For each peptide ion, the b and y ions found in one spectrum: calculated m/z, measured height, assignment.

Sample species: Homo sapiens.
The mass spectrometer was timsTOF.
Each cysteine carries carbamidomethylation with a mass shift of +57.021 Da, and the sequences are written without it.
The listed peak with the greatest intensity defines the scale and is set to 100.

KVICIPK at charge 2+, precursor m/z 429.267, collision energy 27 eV
244.166 61 y2
341.255 50 b3
357.250 42 y3
501.285 25 b4
517.280 41 y4
614.369 54 b5
630.364 59 y5
711.422 18 b6
729.433 100 y6

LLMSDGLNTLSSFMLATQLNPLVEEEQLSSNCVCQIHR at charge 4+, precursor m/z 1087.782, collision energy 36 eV
445.248 100 b4
553.320 68 y4
560.275 64 b5
730.380 63 b7
812.420 79 y6
844.423 64 b8
880.396 79 y14(2+)
945.471 56 b9
1058.555 49 b10
1099.520 98 y18(2+)
1145.587 70 b11
1156.542 64 y19(2+)
1213.084 83 y20(2+)
1277.113 92 y21(2+)
1327.637 82 y22(2+)
1363.155 66 y23(2+)
1379.688 49 b13
1419.697 28 y24(2+)

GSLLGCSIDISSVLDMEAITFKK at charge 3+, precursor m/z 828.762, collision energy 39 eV
258.145 74 b3
275.208 19 y2
371.229 17 b4
428.250 34 b5
484.268 70 y8(2+)
523.324 100 y4
588.281 19 b6
598.323 64 y10(2+)
636.408 44 y5
675.313 16 b7
707.445 22 y6
734.889 41 y13(2+)
788.397 17 b8
791.431 48 y14(2+)
836.488 29 y7
848.945 52 y15(2+)
903.424 25 b9
905.487 34 y16(2+)
949.003 39 y17(2+)
967.528 65 y8
1016.508 12 b10
1029.018 56 y18(2+)
1057.529 68 y19(2+)
1082.555 22 y9
1114.071 31 y20(2+)
1195.639 15 y10
1294.708 29 y11
1381.740 38 y12
1468.772 17 y13
1581.856 19 y14

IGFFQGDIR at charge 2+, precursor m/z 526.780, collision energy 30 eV
288.203 31 y2
318.181 7 b3
403.230 5 y3
460.251 40 y4
465.250 3 b4
588.310 79 y5
593.308 8 b5
735.378 63 y6
765.357 3 b7
882.447 35 y7
939.468 100 y8

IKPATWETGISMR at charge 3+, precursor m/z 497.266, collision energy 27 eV
242.186 37 b2
393.191 83 y3
492.761 28 b9(2+)
506.276 38 y4
511.324 26 b5
549.303 41 b10(2+)
563.297 100 y5
624.806 55 y11(2+)
664.345 42 y6
688.853 23 y12(2+)
697.403 43 b6
793.387 44 y7
826.446 19 b7
979.467 25 y8
984.515 15 b9
1080.514 17 y9
1151.551 21 y10
1248.604 21 y11

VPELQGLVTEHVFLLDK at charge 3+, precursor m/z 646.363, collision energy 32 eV
326.171 49 b3
439.255 49 b4
551.301 91 y9(2+)
567.314 63 b5
602.322 40 b11(2+)
635.376 44 y5
685.888 82 y12(2+)
725.390 100 b13(2+)
734.445 52 y6
737.419 33 b7
749.917 84 y13(2+)
806.459 80 y14(2+)
838.475 54 b15(2+)
870.980 71 y15(2+)
871.504 55 y7
1066.578 30 b10
1101.594 55 y9
1200.662 25 y10

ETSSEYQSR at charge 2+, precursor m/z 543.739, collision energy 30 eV
262.151 51 y2
390.210 48 y3
553.273 100 y4
682.315 49 y5
769.348 49 y6
856.380 40 y7
957.427 30 y8

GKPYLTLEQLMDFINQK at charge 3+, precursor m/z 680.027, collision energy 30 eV
389.214 26 y3
448.221 27 y7(2+)
451.753 64 b8(2+)
502.298 59 y4
504.763 100 y8(2+)
559.324 32 b5
572.324 48 b10(2+)
649.367 66 y5
660.372 18 b6
695.358 66 b12(2+)
764.394 41 y6
773.456 42 b7
895.434 62 y7
902.498 31 b8
926.979 24 y15(2+)
1008.518 42 y8
1030.557 38 b9
1136.577 38 y9
1143.641 43 b10
1265.620 31 y10
1378.703 42 y11

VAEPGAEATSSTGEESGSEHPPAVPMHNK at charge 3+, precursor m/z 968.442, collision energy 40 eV
300.155 29 b3
398.215 34 y3
525.267 42 b6
529.255 49 y4
626.308 43 y5
654.309 35 b7
725.346 33 b8
995.950 57 y19(2+)
1000.458 26 b11
1039.466 100 y20(2+)
1127.578 34 y10
1302.585 30 y26(2+)

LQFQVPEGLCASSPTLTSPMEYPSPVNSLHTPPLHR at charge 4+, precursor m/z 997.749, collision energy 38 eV
242.150 26 b2
389.218 19 b3
517.277 26 b4
586.320 21 y10(2+)
616.345 100 b5
619.367 23 y5
684.381 29 y12(2+)
713.398 17 b6
720.415 15 y6
776.423 12 y14(2+)
842.441 22 b7
857.474 12 y7
857.955 33 y15(2+)
899.462 9 b8
987.996 36 y17(2+)
1012.546 20 b9
1036.523 61 y18(2+)
1057.590 13 y9
1080.039 28 y19(2+)
1130.563 16 y20(2+)
1172.577 23 b10
1243.614 11 b11
1286.155 28 y23(2+)
1329.671 12 y24(2+)
1330.646 9 b12
1373.187 11 y25(2+)
1408.705 17 y26(2+)
1417.678 21 b13

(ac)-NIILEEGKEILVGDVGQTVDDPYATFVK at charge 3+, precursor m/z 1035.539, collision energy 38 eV
270.145 61 b2
383.229 70 b3
393.250 100 y3
494.297 50 y4
496.313 47 b4
565.334 37 y5
577.790 72 y10(2+)
591.324 63 b10(2+)
625.356 57 b5
647.866 27 b11(2+)
692.343 51 y12(2+)
697.401 75 b12(2+)
720.854 24 y13(2+)
725.911 48 b13(2+)
728.398 39 y6
754.398 31 b6
770.388 68 y14(2+)
783.425 32 b14(2+)
825.451 62 y7
832.959 36 b15(2+)
856.412 51 y16(2+)
861.470 89 b16(2+)
940.477 24 y8
976.023 65 b18(2+)
1055.504 43 y9
1068.557 21 b9
1083.070 32 b20(2+)
1140.584 62 b21(2+)
1154.573 62 y10
1181.641 36 b10
1240.631 41 y23(2+)
1255.620 33 y11
1294.725 51 b11
1305.153 31 y24(2+)
1306.161 59 b24(2+)
1361.695 45 y25(2+)
1393.794 35 b12
1440.701 16 y13
1539.769 18 y14
1565.842 40 b14

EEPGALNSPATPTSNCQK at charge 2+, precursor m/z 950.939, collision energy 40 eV
413.167 35 b4
435.202 71 y3
484.204 38 b5
549.245 100 y4
597.288 56 b6
636.277 33 y5
711.331 46 b7
737.325 96 y6
798.363 31 b8
834.377 76 y7
935.425 58 y8
1006.462 54 y9
1067.500 20 b11
1103.515 40 y10
1190.547 29 y11
1304.590 90 y12
1417.674 42 y13

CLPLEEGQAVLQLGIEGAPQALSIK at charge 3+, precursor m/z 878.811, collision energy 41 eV
274.122 27 b2
347.229 71 y3
371.175 19 b3
378.734 43 y7(2+)
414.253 20 y8(2+)
460.313 22 y4
484.259 26 b4
507.285 36 y10(2+)
531.350 33 y5
592.338 36 y12(2+)
613.301 31 b5
648.880 28 y13(2+)
712.909 34 y14(2+)
742.344 70 b6
756.461 59 y7
769.451 44 y15(2+)
799.365 21 b7
827.499 50 y8
884.520 100 y9
927.424 16 b8
998.461 31 b9
1011.565 24 y20(2+)
1013.563 32 y10
1097.530 42 b10
1126.647 34 y11
1132.628 16 y22(2+)
1181.155 48 y23(2+)
1183.668 15 y12
1210.614 31 b11
1296.752 11 y13
1338.672 18 b12
1424.811 24 y14
1508.778 19 b14

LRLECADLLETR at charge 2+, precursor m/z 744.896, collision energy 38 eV
276.167 81 y2
512.319 15 b4
518.293 33 y4
631.377 36 y5
743.387 30 b6
746.404 100 y6
858.414 28 b7
1084.582 26 b9
1106.515 35 y9
1213.625 28 b10
1219.599 40 y10
1314.672 14 b11